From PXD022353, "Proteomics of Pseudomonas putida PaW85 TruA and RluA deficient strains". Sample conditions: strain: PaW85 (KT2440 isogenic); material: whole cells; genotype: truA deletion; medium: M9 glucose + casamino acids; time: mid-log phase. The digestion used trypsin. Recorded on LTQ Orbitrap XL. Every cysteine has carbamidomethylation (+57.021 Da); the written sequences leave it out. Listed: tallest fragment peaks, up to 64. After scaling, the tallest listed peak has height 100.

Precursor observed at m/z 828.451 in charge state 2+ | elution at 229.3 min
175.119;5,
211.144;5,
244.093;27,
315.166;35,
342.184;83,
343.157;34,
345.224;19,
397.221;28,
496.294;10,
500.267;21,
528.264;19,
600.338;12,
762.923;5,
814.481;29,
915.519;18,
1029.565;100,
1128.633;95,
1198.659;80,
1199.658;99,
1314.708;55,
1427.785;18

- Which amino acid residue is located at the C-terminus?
  Arginine, i.e. R.

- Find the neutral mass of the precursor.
  From (m/z − 1.00728) × 2 we get 1654.887 Da.

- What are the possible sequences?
  MPLWVNTGLLADVAR
Confidence: 99%

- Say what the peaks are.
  {"175.119": "y(1)", "211.144": "int PL", "315.166": "int VNT", "342.184": "b(3)", "345.224": "y(3)", "397.221": "int PLW", "496.294": "int PLWV", "500.267": "a(4)", "528.264": "b(4)", "762.923": "y(14)++", "814.481": "y(8)", "915.519": "y(9)", "1029.565": "y(10)", "1128.633": "y(11)", "1314.708": "y(12)", "1427.785": "y(13)"}

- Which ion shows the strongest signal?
  m/z 1029.565 is labelled y(10), which refers to the last 10 residues (NTGLLADVAR), charge 1+.

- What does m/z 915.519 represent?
  The annotation at m/z 915.519 is y(9), which stands for the last 9 residues (TGLLADVAR), charge 1+.